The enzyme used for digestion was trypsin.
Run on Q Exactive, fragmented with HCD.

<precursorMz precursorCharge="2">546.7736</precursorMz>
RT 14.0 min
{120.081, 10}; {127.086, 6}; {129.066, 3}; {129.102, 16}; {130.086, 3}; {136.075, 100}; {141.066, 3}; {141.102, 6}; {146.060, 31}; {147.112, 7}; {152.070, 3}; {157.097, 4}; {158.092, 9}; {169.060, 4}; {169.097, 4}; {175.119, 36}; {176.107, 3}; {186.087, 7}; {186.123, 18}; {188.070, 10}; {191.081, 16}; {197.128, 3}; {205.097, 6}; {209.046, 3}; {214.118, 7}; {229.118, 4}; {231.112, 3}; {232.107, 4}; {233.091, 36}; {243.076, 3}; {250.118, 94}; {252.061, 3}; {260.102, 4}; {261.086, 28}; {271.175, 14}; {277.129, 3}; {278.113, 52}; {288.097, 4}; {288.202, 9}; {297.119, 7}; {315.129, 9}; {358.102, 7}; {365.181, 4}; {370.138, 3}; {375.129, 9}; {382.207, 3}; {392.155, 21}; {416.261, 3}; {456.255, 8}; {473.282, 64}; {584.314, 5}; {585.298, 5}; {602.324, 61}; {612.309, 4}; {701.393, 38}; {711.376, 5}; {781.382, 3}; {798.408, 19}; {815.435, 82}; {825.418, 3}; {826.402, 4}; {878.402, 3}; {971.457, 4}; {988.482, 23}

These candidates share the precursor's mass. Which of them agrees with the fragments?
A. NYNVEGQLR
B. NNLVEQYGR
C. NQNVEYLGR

A
Ion types: b and y; matched: 9 for A, 1 for B and 1 for C.

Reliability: almost certain
Fragment assignments: y1 (175.119), y2 (288.202), y3 (416.261), y4 (473.282), y5 (602.324), y6 (701.393), y7 (815.435), b2 (278.113), b3 (392.155), y1-17 (158.092), y2-17 (271.175), y4-17 (456.255), y5-18 (584.314), y5-17 (585.298), y7-17 (798.408), b2-18 (260.102), b2-17 (261.086), b3-17 (375.129), a2 (250.118), int(GQ) (186.087), int(NV-28) (186.123), int(NV) (214.118), int(VE) (229.118), int(EGQ-18) (297.119), int(EGQ) (315.129), imm. Y (136.075)